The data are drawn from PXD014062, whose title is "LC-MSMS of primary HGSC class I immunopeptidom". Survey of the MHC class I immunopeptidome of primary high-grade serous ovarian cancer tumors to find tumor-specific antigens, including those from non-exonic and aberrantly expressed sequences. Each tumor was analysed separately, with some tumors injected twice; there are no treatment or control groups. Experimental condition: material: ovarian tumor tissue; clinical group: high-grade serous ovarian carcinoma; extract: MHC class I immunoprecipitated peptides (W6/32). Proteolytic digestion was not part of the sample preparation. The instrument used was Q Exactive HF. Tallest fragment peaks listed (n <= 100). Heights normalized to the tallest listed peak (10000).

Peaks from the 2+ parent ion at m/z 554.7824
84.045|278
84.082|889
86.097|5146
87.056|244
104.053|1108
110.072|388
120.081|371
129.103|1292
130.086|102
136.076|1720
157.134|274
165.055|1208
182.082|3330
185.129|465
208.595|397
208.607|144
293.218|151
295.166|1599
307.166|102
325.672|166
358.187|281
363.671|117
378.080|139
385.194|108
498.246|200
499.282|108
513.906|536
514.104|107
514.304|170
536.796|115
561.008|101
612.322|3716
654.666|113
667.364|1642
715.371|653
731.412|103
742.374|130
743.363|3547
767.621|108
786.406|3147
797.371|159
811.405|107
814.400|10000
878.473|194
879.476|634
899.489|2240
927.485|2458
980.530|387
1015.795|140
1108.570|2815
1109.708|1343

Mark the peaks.
y1 182.08; y2 295.17; b5 612.32; b6 743.36; b7 814.40; b8 927.49; b6-NH3^2 363.67; b7-NH3 797.37; a1 87.06; a6 715.37; a7 786.41; a8 899.49; internal AL-CO 157.13; internal AL 185.13; imm(Q-NH3) 84.05; imm(L/I) 86.10; imm(M) 104.05; imm(Y) 136.08

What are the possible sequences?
{"NRVQNMALY": 0.99}

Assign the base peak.
That peak, m/z 814.400, is b7: the first 7 residues (NRVQNMA), charge 1+.

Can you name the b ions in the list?
b5, b6, b7 and b8.

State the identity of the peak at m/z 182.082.
Assignment for m/z 182.082: y1, i.e. the last residue (Y), charge 1+.

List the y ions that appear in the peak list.
y1 and y2.